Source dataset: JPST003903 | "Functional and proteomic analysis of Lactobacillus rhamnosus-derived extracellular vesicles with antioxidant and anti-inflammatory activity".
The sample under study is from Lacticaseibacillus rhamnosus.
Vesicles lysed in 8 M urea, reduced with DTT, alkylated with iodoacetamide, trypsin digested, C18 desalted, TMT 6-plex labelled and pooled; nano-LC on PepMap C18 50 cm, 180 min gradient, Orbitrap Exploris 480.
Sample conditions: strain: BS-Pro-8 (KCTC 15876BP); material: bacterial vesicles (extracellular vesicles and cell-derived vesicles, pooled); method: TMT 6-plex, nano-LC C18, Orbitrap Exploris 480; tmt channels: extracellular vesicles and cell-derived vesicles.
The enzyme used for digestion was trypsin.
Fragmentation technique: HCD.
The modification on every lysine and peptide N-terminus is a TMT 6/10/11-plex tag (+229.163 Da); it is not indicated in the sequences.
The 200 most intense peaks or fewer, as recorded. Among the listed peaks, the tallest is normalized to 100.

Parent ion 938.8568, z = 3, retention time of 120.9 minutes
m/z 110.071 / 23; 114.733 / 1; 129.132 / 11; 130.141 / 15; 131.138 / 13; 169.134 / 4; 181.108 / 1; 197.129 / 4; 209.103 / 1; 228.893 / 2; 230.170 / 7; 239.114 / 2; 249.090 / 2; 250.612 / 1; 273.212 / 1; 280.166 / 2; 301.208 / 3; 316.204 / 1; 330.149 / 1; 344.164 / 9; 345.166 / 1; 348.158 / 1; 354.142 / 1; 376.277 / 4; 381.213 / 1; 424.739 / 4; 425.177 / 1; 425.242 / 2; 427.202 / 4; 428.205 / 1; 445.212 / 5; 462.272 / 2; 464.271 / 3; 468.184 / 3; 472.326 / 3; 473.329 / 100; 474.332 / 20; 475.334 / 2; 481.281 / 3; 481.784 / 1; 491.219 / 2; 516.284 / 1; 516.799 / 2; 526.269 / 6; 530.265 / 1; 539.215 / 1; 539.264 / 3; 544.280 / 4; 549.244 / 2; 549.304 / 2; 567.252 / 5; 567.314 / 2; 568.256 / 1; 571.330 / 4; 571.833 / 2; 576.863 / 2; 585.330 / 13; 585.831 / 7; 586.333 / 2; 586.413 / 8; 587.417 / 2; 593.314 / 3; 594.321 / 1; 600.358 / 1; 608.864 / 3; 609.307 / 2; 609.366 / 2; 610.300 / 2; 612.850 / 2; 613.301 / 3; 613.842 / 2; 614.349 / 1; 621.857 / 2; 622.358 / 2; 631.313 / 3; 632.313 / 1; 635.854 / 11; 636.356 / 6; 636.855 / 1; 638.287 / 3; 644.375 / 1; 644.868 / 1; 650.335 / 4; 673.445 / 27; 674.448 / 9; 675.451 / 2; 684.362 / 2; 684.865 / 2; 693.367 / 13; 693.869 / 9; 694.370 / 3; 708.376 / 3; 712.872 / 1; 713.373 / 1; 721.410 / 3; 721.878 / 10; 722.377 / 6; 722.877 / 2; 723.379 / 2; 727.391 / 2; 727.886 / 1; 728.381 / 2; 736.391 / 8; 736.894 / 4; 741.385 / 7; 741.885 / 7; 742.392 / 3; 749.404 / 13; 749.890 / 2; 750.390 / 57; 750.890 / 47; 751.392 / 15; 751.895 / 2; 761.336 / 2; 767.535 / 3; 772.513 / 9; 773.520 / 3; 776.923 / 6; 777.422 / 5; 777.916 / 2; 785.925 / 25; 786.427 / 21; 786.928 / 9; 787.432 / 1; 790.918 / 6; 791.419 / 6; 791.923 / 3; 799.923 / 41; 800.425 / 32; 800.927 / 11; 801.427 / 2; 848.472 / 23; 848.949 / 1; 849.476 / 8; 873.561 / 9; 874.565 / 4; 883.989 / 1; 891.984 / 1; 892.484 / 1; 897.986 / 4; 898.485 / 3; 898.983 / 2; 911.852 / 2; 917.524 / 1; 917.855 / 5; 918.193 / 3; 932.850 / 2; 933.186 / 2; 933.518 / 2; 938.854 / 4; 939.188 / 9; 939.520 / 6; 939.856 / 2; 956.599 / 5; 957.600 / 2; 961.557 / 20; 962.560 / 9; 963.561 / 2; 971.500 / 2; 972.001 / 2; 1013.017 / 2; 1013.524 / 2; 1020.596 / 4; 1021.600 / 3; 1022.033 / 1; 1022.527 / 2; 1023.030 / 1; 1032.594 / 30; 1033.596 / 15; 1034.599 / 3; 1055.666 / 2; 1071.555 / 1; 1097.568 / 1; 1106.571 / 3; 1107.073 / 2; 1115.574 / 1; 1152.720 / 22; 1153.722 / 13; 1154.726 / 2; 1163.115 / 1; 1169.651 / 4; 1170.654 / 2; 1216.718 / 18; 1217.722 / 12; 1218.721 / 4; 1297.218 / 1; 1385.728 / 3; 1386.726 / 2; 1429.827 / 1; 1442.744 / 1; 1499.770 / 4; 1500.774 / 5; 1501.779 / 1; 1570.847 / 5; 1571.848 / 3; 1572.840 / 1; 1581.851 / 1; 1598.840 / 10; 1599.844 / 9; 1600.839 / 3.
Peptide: AYEGVVLAHTDGGVPVM[+15.9949]TVSIPK (confidence 99%)
Matched intensity: 83%; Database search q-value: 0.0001; From protein: Glucose-6-phosphate isomerase (pgi, A0A171J9Z4); Location: 363-385; Protein's organism: Lacticaseibacillus rhamnosus; Stretches of unproven order: P15-V16
Marked peaks: 110.071 [immonium H] | 129.132 [reporter ion] | 130.141 [reporter ion] | 131.138 [reporter ion] | 169.134 [VP-CO internal] | 181.108 [AH-CO internal] | 197.129 [VP internal] | 209.103 [AH internal] | 230.170 [cleaved tag] | 239.114 [HT internal] | 249.090 [M[+15.9949]T internal] | 273.212 [a1] | 301.208 [b1] | 330.149 [VM[+15.9949]T-H2O internal] | 344.164 [PVM[+15.9949] internal] | 345.166 [PVM[+15.9949] internal iso1] | 348.158 [VM[+15.9949]T internal] | 354.142 [HTD internal] | 376.277 [y1] | 425.177 [AHTD internal] | 445.212 [PVM[+15.9949]T internal] | 464.271 [b2] | 473.329 [y2] | 474.332 [y2 iso1] | 475.334 [y2 iso2] | 544.280 [PVM[+15.9949]TV internal] | 576.863 [y9-CH4SO++] | 585.330 [b9++] | 585.831 [b9++ iso1] | 586.333 [b9++ iso2] | 586.413 [y3] | 587.417 [y3 iso1] | 593.314 [b3] | 594.321 [b3 iso1] | 608.864 [y9++] | 609.366 [y9++ iso1] | 631.313 [PVM[+15.9949]TVS internal] | 632.313 [PVM[+15.9949]TVS internal iso1] | 635.854 [b10++] | 636.356 [b10++ iso1] | 636.855 [b10++ iso2] | 650.335 [b4] | 673.445 [y4] | 674.448 [y4 iso1] | 675.451 [y4 iso2] | 684.362 [b11-H2O++] | 684.865 [b11-H2O++ iso1] | 693.367 [b11++] | 693.869 [b11++ iso1] | 694.370 [b11++ iso2] | 712.872 [b12-H2O++] | 713.373 [b12-H2O++ iso1] | 721.410 [a5] | 721.878 [b12++] | 722.377 [b12++ iso1] | 722.877 [b12++ iso2] | 723.379 [b12++ iso3] | 741.385 [b13-H2O++] | 741.885 [b13-H2O++ iso1] | 742.392 [b13-H2O++ iso2] | 749.404 [b5] | 750.390 [b13++] | 750.890 [b13++ iso1] | 751.392 [b13++ iso2] | 751.895 [b13++ iso3] | 772.513 [y5] | 773.520 [y5 iso1] | 790.918 [b14-H2O++] | 791.419 [b14-H2O++ iso1] | 791.923 [b14-H2O++ iso2] | 799.923 [b14++] | 800.425 [b14++ iso1] | 800.927 [b14++ iso2] | 801.427 [b14++ iso3] | 848.472 [b6] | 849.476 [b6 iso1] | 873.561 [y6] | 874.565 [y6 iso1] | 891.984 [y15++] | 892.484 [y15++ iso1] | 897.986 [b16++] | 898.485 [b16++ iso1] | 898.983 [b16++ iso2] | 917.524 [precursor-CH4SO+++] | 932.850 [precursor-H2O+++] | 933.186 [precursor-H2O+++ iso1] | 933.518 [precursor-H2O+++ iso2] | 938.854 [precursor+++] | 939.188 [precursor+++ iso1] | 939.520 [precursor+++ iso2] | 939.856 [precursor+++ iso3] | 956.599 [y7-CH4SO] | 957.600 [y7-CH4SO iso1] | 961.557 [b7] | 962.560 [b7 iso1] | 963.561 [b7 iso2] | 971.500 [b17++] | 972.001 [b17++ iso1] | 1013.017 [b18-H2O++] | 1013.524 [b18-H2O++ iso1] | 1020.596 [y7] | 1021.600 [y7 iso1] | 1022.033 [b18++] | 1022.527 [b18++ iso1] | 1023.030 [b18++ iso2] | 1032.594 [b8] | 1033.596 [b8 iso1] | 1034.599 [b8 iso2] | 1055.666 [y8-CH4SO] | 1071.555 [b19++] | 1152.720 [y9-CH4SO] | 1153.722 [y9-CH4SO iso1] | 1154.726 [y9-CH4SO iso2] | 1169.651 [b9] | 1170.654 [b9 iso1] | 1216.718 [y9] | 1217.722 [y9 iso1] | 1218.721 [y9 iso2] | 1385.728 [b11] | 1386.726 [b11 iso1] | 1429.827 [y12] | 1442.744 [b12] | 1499.770 [b13] | 1500.774 [b13 iso1] | 1501.779 [b13 iso2] | 1570.847 [a14] | 1571.848 [a14 iso1] | 1572.840 [a14 iso2] | 1598.840 [b14] | 1599.844 [b14 iso1] | 1600.839 [b14 iso2]